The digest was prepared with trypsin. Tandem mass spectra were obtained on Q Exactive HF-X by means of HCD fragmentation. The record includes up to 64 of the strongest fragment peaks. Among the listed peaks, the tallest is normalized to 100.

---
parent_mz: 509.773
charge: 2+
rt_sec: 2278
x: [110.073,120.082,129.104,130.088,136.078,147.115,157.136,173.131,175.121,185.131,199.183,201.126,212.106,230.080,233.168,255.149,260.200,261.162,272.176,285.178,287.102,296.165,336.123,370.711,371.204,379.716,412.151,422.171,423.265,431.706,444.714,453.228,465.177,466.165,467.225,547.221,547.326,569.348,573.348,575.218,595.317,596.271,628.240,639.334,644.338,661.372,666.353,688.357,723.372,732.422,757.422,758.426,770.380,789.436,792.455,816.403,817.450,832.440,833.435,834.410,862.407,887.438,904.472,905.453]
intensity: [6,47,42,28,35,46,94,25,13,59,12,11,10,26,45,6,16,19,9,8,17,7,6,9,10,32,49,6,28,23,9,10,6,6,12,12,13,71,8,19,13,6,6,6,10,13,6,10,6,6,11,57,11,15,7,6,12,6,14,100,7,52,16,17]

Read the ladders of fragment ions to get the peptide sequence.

A neutral mass of 1017.531 Da follows from the precursor at m/z 509.773 with charge 2+.

The y-ion series, read from the C-terminus, with a start of 19.018 (water plus a proton):
y1 147.115: +128.097 = K
y2 260.200: +113.085 = L/I
y3 423.265: +163.065 = Y
y5 595.317: +172.052 = maybe D + G; order not shown
y6 666.353: +71.036 = A
y7 723.372: +57.019 = G
y8 834.410: +111.038 = E(-18.01)
y9 905.453: +71.043 = A
Gap between the last y ion and the whole peptide (MH+): 113.09 = L/I

b series, read from the N-terminus, starting from a proton (1.007):
b2 185.131: +184.124 = maybe A + L/I; order not shown
b3 296.165: +111.034 = E(-18.01)
b? 596.271: +300.106 = maybe H + Y, or N + W; order not shown
Subtracting water and the last b ion from MH+: 404.26 = a gap, left open

Combined: LAE(-h2o)GA<172.052>YLK. These steps give only the mass of each gap. I and L are not distinguished.

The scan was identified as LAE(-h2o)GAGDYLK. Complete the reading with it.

172.052 = GD (calculated 172.048)
Calculated mass 1017.513 Da; observed 1017.531 Da.

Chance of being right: 0.90
Annotation: y1-H2O (129.104), y1-NH3 (130.088), imm(Y) (136.078), y1 (147.115), a2 (157.136), b2 (185.131), y2 (260.200), b3 (296.165), internal-GDY (336.123), y3 (423.265), y9-NH3++ (444.714), y9++ (453.228), y5 (595.317), b7 (596.271), y6 (666.353), y7 (723.372), y8-H2O (816.403), y8 (834.410), y9-H2O (887.438), y9 (905.453)